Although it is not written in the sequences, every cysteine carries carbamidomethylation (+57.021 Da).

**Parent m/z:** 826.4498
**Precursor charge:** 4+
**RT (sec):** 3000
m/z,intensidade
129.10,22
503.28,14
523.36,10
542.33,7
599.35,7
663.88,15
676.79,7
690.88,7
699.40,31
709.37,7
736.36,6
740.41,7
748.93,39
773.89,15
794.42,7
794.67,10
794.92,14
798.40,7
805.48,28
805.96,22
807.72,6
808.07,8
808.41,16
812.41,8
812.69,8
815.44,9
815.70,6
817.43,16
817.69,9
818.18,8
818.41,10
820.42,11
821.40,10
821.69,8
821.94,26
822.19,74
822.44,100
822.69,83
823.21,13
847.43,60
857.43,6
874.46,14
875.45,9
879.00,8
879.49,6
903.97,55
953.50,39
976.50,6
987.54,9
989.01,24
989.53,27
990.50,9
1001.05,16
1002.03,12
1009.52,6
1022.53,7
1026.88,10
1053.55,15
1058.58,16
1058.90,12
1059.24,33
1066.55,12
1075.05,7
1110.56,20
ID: KPLALKMSTINEAVLFEDMIALNEKPTTGK
Estimated probability: 99%
Next best: n/a
PTMs: none
Monoisotopic mass: 3301.7666 Da
Matched intensity: 75%
Stretches of unproven order: P2-L5, K6-I10, N23-K25, P26-K30
Identified fragments: 503.28 (y5); 874.46 (y8); 987.54 (y9); 1058.58 (y10); 709.37 (y13^2+); 773.89 (y14^2+); 847.43 (y15^2+); 903.97 (y16^2+); 953.50 (y17^2+); 989.01 (y18^2+); 1053.55 (y19^2+); 1110.56 (y20^2+); 1058.90 (y29^3+); 794.42 (y29^4+); 523.36 (b5); 542.33 (b10^2+); 599.35 (b11^2+); 663.88 (b12^2+); 699.40 (b13^2+); 748.93 (b14^2+); 805.48 (b15^2+); 879.00 (b16^2+); 1001.05 (b18^2+); 1066.55 (b19^2+); 129.10 (y1-H2O); 857.43 (y8-NH3); 690.88 (b13-NH3^2+); 740.41 (b14-NH3^2+); 821.94 (prec-H2O^4+); 822.19 (prec-NH3^4+); 794.67 (y29^4+ isotope); 794.92 (y29^4+ 2nd isotope); 822.44 (prec-NH3^4+ isotope); 822.69 (prec-NH3^4+ 2nd isotope); 1059.24 (y29^3+ isotope)

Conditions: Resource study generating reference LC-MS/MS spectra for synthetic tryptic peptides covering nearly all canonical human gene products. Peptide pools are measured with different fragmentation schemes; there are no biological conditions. Recorded for this sample: run type: standard. For these spectra the fragmentation method was HCD. Origin: chemical peptide synthesis.